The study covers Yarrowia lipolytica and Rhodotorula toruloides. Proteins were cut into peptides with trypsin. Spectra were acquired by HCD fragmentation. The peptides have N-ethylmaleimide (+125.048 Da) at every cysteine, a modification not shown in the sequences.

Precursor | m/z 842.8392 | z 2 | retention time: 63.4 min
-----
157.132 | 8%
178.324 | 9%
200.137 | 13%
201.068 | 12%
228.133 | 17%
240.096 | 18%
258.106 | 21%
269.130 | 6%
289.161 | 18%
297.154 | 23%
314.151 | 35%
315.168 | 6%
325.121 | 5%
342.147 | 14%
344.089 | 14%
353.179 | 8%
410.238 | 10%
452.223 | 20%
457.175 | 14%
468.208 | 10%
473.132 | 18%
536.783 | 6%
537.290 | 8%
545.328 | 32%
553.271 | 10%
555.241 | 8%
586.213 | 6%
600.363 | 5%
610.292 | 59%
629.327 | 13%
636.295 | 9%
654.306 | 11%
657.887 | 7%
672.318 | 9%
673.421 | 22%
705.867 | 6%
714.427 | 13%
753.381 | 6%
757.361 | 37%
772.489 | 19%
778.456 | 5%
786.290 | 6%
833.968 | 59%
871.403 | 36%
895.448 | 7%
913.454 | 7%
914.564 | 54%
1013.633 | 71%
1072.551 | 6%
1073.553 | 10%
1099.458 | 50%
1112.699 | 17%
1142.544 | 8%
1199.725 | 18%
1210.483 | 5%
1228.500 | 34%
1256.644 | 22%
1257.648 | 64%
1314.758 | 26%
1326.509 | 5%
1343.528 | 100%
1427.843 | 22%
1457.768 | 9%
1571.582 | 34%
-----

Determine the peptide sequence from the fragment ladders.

For the precursor at m/z 842.8392 in charge state 2+, the neutral mass is 1683.664 Da.

y ladder from the C-terminus, baseline water + proton = 19.018:
y 289.161: +270.143 = a gap (could be N + R, in either order)
y 452.223: +163.062 = Y
y 553.271: +101.048 = T
y 610.292: +57.021 = G
y 757.361: +147.069 = F
y 871.403: +114.042 = N
y 1099.458: +228.055 = C(+125.05)
y 1228.500: +129.042 = E
y 1343.528: +115.028 = D
y 1571.582: +228.054 = C(+125.05)
The last y ion falls 113.09 short of MH+, which corresponds to L/I

b series, N-terminal end first, starting from the mass of a proton (1.007):
b2 342.147: +341.140 = a gap (could be C(+125.05) + L/I, in either order)
b3 457.175: +115.028 = D
b4 586.213: +129.038 = E

Together the steps give LCDECNFGTY[270.143 Da], with each open stretch written as its mass. Mass does not tell L from I, so L stands for either.

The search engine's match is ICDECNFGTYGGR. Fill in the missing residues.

The gap of 270.143 is GGR, calculated 270.144.
The peptide's calculated mass is 1683.666 Da.

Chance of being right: 0.99
Fragment annotation: 289.161 = y3+ | 452.223 = y4+ | 553.271 = y5+ | 610.292 = y6+ | 757.361 = y7+ | 871.403 = y8+ | 1099.458 = y9+ | 1228.500 = y10+ | 1343.528 = y11+ | 1571.582 = y12+ | 786.290 = y12++ | 342.147 = b2+ | 457.175 = b3+ | 586.213 = b4+ | 1210.483 = y10-H2O+ | 1326.509 = y11-NH3+ | 314.151 = a2+ | 473.132 = internal-CDE